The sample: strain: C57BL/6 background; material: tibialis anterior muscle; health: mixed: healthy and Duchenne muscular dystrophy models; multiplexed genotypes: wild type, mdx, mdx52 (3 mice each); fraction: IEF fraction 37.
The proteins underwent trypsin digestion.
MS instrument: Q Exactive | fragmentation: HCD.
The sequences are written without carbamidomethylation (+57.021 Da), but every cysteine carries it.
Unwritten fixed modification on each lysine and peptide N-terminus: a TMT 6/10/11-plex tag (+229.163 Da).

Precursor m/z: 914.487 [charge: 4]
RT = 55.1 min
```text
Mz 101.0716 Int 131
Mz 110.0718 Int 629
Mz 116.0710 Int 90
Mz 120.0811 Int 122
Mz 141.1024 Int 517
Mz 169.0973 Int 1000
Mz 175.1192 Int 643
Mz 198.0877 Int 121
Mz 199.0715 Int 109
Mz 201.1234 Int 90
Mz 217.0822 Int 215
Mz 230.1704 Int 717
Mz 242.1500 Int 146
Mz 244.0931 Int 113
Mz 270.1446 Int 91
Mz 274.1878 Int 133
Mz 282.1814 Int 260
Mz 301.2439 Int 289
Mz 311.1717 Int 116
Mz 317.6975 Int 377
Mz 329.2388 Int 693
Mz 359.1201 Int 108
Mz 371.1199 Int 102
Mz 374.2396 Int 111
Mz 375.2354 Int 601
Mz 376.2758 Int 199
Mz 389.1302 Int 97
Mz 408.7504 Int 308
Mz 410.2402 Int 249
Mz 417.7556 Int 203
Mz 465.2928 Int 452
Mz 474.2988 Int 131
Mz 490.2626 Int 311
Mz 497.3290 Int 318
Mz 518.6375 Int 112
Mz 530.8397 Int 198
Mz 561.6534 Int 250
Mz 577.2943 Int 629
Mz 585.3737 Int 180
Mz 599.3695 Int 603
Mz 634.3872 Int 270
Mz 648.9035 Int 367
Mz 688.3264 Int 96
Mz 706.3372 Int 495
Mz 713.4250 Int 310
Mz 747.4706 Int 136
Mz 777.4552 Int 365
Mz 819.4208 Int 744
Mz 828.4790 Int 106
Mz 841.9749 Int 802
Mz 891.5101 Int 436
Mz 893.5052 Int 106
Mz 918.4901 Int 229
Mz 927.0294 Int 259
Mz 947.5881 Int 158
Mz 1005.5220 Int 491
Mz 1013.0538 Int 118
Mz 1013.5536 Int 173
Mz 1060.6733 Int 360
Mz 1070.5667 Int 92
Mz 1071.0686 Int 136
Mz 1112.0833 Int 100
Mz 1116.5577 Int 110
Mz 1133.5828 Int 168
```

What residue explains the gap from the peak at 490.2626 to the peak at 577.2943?
The gap is 87.0317, which matches serine (S), residue mass 87.0320.

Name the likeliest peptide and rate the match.
VPAHISLLHVEQEVAGDDTPALQSVLESDTVR (0.99)

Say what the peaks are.
101.0716 [immonium Q] | 110.0718 [immonium H] | 141.1024 [int PA-28] | 169.0973 [int PA] | 175.1192 [y1] | 199.0715 [int DT-18] | 201.1234 [int IS] | 217.0822 [int DT] | 230.1704 [cleaved tag] | 242.1500 [int LQ] | 244.0931 [int AGD] | 270.1446 [int TPA] | 274.1878 [y2] | 282.1814 [int PAL] | 301.2439 [a1] | 317.6975 [b4^2] | 329.2388 [b1] | 359.1201 [int AGDD] | 374.2396 [b5^2] | 375.2354 [y3] | 389.1302 [int GDDT] | 408.7504 [b6-18^2] | 410.2402 [int PALQ] | 417.7556 [b6^2] | 465.2928 [b7-18^2] | 474.2988 [b7^2] | 490.2626 [y4] | 497.3290 [b3] | 518.6375 [b12^3] | 530.8397 [b8^2] | 561.6534 [b13^3] | 577.2943 [y5] | 599.3695 [b9^2] | 634.3872 [b4] | 648.9035 [b10^2] | 688.3264 [y6-18] | 706.3372 [y6] | 713.4250 [b11^2] | 747.4706 [b5] | 777.4552 [b12^2] | 819.4208 [y7] | 841.9749 [b13^2] | 891.5101 [b14^2] | 918.4901 [y8] | 927.0294 [b15^2] | 947.5881 [b7] | 1005.5220 [y9] | 1013.0538 [b17^2] | 1013.5536 [b17^2 iso1] | 1060.6733 [b8] | 1070.5667 [b18^2] | 1071.0686 [b18^2 iso1] | 1112.0833 [b19-18^2] | 1116.5577 [y10-17] | 1133.5828 [y10]

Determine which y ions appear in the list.
y1, y2, y3, y4, y5, y6, y7, y8, y9 and y10.